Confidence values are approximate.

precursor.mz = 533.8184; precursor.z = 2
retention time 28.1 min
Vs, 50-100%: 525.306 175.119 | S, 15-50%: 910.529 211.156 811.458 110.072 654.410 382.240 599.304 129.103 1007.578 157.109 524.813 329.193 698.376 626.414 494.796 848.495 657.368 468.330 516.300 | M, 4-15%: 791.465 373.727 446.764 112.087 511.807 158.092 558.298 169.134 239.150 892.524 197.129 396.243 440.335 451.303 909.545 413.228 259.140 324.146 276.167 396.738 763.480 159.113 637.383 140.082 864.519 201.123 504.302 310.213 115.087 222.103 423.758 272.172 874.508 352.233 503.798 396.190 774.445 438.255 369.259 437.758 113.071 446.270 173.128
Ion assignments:
- y1, 175.119
- y2, 276.167
- y3, 413.228
- y4, 599.304
- y5, 698.376
- y6, 811.458
- y7, 910.529
- b3, 369.259
- b4, 468.330
- b5, 654.410
- b6, 791.465
- b6(2+), 396.243
- b7, 892.524
- b7(2+), 446.764
- y1-18, 157.109
- y1-17, 158.092
- y2-17, 259.140
- b2-17, 239.150
- b3-17, 352.233
- b4-17, 451.303
- b5-17, 637.383
- b6-17, 774.445
- b7-18, 874.508
- b7-18(2+), 437.758
- b7-17(2+), 438.255
- a4, 440.335
- a5, 626.414
- a7, 864.519
- parent-18(2+), 524.813
- parent-17(2+), 525.306
- internal-WH, 324.146
- immonium H, 110.072
- immonium R-17, 112.087
Peptide call: RVLVWHTR (near certain, 99%)
Modifications: none | Error: +2.5 ppm | Matched intensity: 61% | Protein's organism: Homo sapiens | Precursor neutral mass: 1065.622 Da

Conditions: The analysed material came from Homo sapiens. Fragmentation: HCD.